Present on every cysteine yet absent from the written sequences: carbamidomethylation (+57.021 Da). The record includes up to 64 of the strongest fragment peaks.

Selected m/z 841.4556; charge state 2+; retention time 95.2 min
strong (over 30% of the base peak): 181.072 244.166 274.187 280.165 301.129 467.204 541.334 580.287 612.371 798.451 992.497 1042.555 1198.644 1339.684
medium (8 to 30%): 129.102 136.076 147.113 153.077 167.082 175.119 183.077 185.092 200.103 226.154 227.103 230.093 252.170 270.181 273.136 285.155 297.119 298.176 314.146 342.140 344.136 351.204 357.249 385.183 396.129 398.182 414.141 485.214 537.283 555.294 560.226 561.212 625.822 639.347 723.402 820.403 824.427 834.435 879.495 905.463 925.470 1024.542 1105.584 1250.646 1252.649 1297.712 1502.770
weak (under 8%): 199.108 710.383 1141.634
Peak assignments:
- 147.113: y1 +K
- 723.402: y6
- 879.495: y8 +GV
- 1042.555: y9 +Y
- 1141.634: y10 +V
- 1198.644: y11 +G
- 1297.712: y12 +V
- 200.103: b2 +AQ
- 314.146: b3 +N
- 385.183: b4 +A
- 129.102: y1-18
- 1024.542: y9-18
- 183.077: b2-17
- 297.119: b3-17
- 136.076: Y immonium
Possible identities: {"AQNAVGVYGVTSQFIK": "90%"}
Modifications: none; Monoisotopic mass: 1680.8835 Da; Intensity explained: 18%; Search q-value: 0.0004; Protein: UPF0587 protein v1g245604 (v1g245604, A7SJ66); Location: 143-158; Organism: Nematostella vectensis; Neutral mass: 1680.897 Da

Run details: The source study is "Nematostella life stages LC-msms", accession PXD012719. The sample originates from Nematostella vectensis. Protease for the digest: trypsin. Fragmentation by HCD; spectra measured on Q Exactive.